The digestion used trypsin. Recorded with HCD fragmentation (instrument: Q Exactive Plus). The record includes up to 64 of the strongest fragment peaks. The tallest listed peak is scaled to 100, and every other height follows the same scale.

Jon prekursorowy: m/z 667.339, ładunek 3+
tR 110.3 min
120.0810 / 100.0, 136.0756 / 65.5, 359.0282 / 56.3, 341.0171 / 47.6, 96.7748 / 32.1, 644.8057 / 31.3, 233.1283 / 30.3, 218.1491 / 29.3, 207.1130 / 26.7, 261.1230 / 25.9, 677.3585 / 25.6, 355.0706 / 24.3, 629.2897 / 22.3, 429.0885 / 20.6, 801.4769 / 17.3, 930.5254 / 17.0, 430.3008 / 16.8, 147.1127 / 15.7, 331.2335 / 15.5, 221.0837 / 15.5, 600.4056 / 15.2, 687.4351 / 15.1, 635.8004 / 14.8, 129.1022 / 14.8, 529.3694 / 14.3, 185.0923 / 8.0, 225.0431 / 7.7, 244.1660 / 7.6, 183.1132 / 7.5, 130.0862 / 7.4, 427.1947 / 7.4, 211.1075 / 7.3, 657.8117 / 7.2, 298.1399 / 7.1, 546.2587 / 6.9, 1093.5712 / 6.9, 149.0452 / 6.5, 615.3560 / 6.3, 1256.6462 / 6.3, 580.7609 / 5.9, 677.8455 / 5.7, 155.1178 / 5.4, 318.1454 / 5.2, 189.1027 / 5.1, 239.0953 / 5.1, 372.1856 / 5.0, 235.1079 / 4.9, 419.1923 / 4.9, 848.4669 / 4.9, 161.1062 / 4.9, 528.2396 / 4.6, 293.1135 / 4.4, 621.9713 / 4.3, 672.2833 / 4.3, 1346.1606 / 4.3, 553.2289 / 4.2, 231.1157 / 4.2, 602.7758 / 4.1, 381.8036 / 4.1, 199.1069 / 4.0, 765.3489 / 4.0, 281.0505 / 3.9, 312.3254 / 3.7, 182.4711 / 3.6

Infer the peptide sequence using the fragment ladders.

Neutral precursor mass: 1998.995 Da, from m/z 667.339 at charge 3+.

Stepping through the y ions from the C-terminus, beginning from water plus a proton (19.018):
y1 147.1127: +128.0949 = K
y2 218.1491: +71.0364 = A
y3 331.2335: +113.0844 = L/I
y4 430.3008: +99.0673 = V
y5 529.3694: +99.0686 = V
y6 600.4056: +71.0362 = A
y7 687.4351: +87.0295 = S
y8 801.4769: +114.0418 = N
y9 930.5254: +129.0485 = E
y10 1093.5712: +163.0458 = Y
y11 1256.6462: +163.0750 = Y
End of the y ladder to MH+: 743.36 = a stretch that the mass alone does not identify

The b-ion series, read from the N-terminus, with a start of 1.007 (one proton):
b 211.1075: +210.1002 = a stretch that the mass alone does not identify
b 298.1399: +87.0324 = S
b 546.2587: +248.1188 = possibly F + T (order not shown)

Joining the ladders at b 546.2587 and y 1256.6462: 198.10 = possibly P + T (order not shown)

Partial sequence: (210.1002 Da)S(248.1188 Da)(198.10 Da)YYENSAVVLAK. I and L are not distinguished.

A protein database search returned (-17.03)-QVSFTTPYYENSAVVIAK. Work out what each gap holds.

210.1002 Da is (-17.03)-QV, whose residues add up to 210.100.
248.1188 Da is FT, whose residues add up to 248.116.
198.10 Da is TP, whose residues add up to 198.100.
Total: 1998.994 Da calculated, 1998.995 Da from the precursor.

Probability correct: 99%
Peak labels: imm(F) (120.0810), y1-H2O (129.1022), y1-NH3 (130.0862), imm(Y) (136.0756), y1 (147.1127), a2 (183.1132), int. TP (199.1069), int. SF-CO (207.1130), b2 (211.1075), y2 (218.1491), int. PY-CO (233.1283), int. SF (235.1079), int. PY (261.1230), int. YE (293.1135), b3 (298.1399), y3 (331.2335), int. NSAV (372.1856), b4-H2O (427.1947), y4 (430.3008), b5-H2O (528.2396), y5 (529.3694), b5 (546.2587), int. PYYE (553.2289), y6 (600.4056), b6-H2O (629.2897), y12²⁺ (677.3585), y7 (687.4351), y8 (801.4769), y9 (930.5254), y10 (1093.5712), y11 (1256.6462)